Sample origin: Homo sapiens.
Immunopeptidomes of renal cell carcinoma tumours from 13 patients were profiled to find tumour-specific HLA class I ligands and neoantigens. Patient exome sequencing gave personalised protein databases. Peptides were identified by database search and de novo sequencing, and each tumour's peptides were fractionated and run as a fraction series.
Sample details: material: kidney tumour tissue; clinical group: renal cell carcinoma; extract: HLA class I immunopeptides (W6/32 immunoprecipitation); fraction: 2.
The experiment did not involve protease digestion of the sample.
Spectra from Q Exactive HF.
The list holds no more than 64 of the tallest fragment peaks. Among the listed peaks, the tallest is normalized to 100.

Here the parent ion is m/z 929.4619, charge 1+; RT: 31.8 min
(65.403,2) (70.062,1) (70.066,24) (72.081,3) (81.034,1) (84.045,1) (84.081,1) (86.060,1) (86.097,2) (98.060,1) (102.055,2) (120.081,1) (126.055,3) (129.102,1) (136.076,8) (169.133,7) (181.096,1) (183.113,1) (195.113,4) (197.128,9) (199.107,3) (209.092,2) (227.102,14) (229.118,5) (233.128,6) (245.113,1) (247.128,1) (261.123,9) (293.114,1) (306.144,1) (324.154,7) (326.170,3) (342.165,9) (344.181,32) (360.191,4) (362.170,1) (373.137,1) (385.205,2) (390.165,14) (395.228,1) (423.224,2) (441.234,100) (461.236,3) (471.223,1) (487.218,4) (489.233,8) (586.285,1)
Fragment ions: 70.066 (P immonium) | 72.081 (V immonium) | 84.045 (E-H2O immonium) | 102.055 (E immonium) | 136.076 (Y immonium) | 169.133 (a2) | 195.113 (int. PP) | 197.128 (b2) | 199.107 (int. EP-CO) | 209.092 (int. EP-H2O) | 227.102 (int. EP) | 229.118 (y2-H2O) | 233.128 (int. PY-CO) | 247.128 (y2) | 261.123 (int. PY) | 293.114 (int. YE) | 306.144 (int. EPP-H2O) | 324.154 (int. EPP) | 326.170 (y3-H2O) | 344.181 (y3) | 360.191 (b3) | 390.165 (int. PYE) | 423.224 (y4-H2O) | 441.234 (y4) | 461.236 (a4) | 471.223 (b4-H2O) | 487.218 (int. PYEP) | 489.233 (b4) | 586.285 (b5)
Top candidate: VPYEPPEV
Match confidence: 95%
Chemical formula: C44H64N8O14
Calculated mass: 928.4542 Da
Precursor error: +0.5 ppm
Explained intensity: 90%
Backbone bonds with an ion: 5 of 7
Species: Homo sapiens
Measured neutral mass: 928.455 Da
Residues whose order the peaks leave open: V1-P2, E7-V8